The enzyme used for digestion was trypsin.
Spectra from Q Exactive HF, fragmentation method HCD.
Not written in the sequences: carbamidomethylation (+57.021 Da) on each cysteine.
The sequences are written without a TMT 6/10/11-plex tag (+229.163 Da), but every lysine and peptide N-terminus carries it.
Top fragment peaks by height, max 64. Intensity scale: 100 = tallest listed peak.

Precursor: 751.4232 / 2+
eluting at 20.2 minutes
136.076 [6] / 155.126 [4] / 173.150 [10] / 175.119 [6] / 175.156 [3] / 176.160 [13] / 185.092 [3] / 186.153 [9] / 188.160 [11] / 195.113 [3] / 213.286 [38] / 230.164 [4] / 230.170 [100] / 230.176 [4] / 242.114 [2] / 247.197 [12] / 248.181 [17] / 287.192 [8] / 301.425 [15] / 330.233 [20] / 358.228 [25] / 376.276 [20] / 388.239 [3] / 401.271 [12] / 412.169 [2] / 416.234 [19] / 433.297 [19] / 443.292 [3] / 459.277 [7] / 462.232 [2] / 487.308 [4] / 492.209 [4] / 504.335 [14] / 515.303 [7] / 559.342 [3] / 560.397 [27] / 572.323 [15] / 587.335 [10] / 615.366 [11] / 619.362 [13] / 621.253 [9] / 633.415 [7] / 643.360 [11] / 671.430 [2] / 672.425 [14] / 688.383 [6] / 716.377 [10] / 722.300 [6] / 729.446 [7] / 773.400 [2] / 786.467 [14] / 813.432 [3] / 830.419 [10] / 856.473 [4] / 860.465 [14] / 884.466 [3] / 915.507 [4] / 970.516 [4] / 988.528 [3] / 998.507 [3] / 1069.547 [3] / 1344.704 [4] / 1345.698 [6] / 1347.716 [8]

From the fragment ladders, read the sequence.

Precursor record: m/z 751.4232 | charge 2+ | neutral mass 1500.832 Da.

The y series is read from the C-terminus and starts from water plus a proton (19.018):
y1 376.276: +357.258 = K(+229.16)
y2 433.297: +57.021 = G
y3 504.335: +71.038 = A
y5 672.425: +168.090 = a gap that may be A + P (this step gives no order)
y6 729.446: +57.021 = G
y7 786.467: +57.021 = G
y8 915.507: +129.040 = E
Interval from the last y ion to the full peptide (MH+): 586.33 = residues left unassigned

b series, reading in from the N-terminus, initial value a proton (1.007):
b1 358.228: +357.221 = Q with the terminal +229.16
b2 459.277: +101.049 = T
b3 587.335: +128.058 = Q
b4 716.377: +129.042 = E
b5 773.400: +57.023 = G
b6 830.419: +57.019 = G
b8 998.507: +168.088 = a gap that may be A + P (this step gives no order)
b9 1069.547: +71.040 = A
Spacing between the final b ion and MH+ minus water: 414.28 = a gap that may be G + K(+229.16) (this step gives no order)

So far the sequence reads QTQEGG{168.088}AGK, with masses in place of the unread parts.

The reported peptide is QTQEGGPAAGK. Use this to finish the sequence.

PA weighs 168.090, for the gap of 168.088.
The whole peptide comes to 1500.830 Da, against 1500.832 measured.

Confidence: confident, 99%
What each peak is: 230.17 = tag ion, 330.23 = a1, 358.23 = b1, 376.28 = y1, 433.30 = y2, 459.28 = b2, 487.31 = y3-NH3, 504.34 = y3, 559.34 = a3, 587.34 = b3, 672.43 = y5, 688.38 = a4, 716.38 = b4, 729.45 = y6, 773.40 = b5, 786.47 = y7, 830.42 = b6, 915.51 = y8, 970.52 = a8, 998.51 = b8, 1069.55 = b9